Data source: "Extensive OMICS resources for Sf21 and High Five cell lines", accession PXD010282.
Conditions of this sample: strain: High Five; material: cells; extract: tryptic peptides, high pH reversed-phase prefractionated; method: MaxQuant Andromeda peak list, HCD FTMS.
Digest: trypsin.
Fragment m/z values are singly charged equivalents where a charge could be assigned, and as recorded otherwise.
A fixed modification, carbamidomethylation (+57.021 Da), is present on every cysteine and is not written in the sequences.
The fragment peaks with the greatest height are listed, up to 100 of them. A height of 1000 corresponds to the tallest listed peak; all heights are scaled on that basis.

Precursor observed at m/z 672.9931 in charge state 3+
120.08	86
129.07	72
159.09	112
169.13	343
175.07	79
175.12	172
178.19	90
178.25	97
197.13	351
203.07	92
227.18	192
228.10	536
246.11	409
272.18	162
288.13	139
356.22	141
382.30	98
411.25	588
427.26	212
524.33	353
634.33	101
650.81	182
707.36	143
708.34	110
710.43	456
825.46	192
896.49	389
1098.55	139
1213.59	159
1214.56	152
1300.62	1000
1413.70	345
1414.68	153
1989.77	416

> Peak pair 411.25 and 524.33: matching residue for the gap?
A difference of 113.08 is observed; it matches leucine or isoleucine (L/I), residue mass 113.08.

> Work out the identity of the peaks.
immonium W	159.09
b2+	175.07
y1+	175.12
SD internal	203.07
b3-H2O+	228.10
b3+	246.11
TW internal	288.13
y3+	411.25
y4+	524.33
y12++	650.81
y13++	707.36
y6+	710.43
y7+	825.46
y8+	896.49
y10+	1098.55
y11+	1213.59
y12+	1300.62
y13+	1413.70

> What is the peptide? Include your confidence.
SSAATWLSDSDADSVIHVR - near certain

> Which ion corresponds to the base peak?
m/z 1300.62: y12+, the last 12 residues (SDSDADSVIHVR), charge 1+.

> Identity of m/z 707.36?
m/z 707.36 is labelled y13++, which refers to the last 13 residues (LSDSDADSVIHVR), charge 2+.

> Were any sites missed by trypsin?
It has none.

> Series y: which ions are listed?
y1, y3, y4, y6, y7, y8, y10, y11, y12 and y13.